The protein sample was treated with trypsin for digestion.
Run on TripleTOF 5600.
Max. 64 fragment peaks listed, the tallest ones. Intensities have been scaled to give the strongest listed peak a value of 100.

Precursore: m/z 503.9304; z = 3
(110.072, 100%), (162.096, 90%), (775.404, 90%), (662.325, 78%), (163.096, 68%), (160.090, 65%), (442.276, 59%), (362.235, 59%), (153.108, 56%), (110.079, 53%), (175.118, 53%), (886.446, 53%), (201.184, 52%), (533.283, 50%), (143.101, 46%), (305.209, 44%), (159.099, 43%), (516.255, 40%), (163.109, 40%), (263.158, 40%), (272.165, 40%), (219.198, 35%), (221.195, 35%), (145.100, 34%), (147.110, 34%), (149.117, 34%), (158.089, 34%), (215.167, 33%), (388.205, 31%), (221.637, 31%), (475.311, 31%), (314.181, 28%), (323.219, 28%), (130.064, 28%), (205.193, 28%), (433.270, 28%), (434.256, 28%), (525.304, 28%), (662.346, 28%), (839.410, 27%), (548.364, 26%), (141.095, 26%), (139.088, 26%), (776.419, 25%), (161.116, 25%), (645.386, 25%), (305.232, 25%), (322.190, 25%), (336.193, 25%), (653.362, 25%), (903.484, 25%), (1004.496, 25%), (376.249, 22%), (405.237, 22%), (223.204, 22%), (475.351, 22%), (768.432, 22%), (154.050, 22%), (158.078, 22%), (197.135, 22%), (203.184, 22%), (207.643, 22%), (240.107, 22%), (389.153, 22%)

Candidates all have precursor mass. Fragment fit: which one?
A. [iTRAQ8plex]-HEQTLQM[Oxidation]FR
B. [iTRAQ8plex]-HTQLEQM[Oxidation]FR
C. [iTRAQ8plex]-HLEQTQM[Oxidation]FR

B. b and y ions with a match: 4 for A, 7 for B and 4 for C.

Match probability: 95%
Ion assignments: 110.072 = imm H; 175.118 = y1; 221.637 = b1^2; 263.158 = b2-H2O^2; 272.165 = b2^2; 322.190 = y2; 336.193 = b3^2; 442.276 = b1; 525.304 = b2-H2O; 533.283 = y4-CH4SO; 653.362 = b3-H2O; 662.325 = y5-CH4SO; 839.410 = y6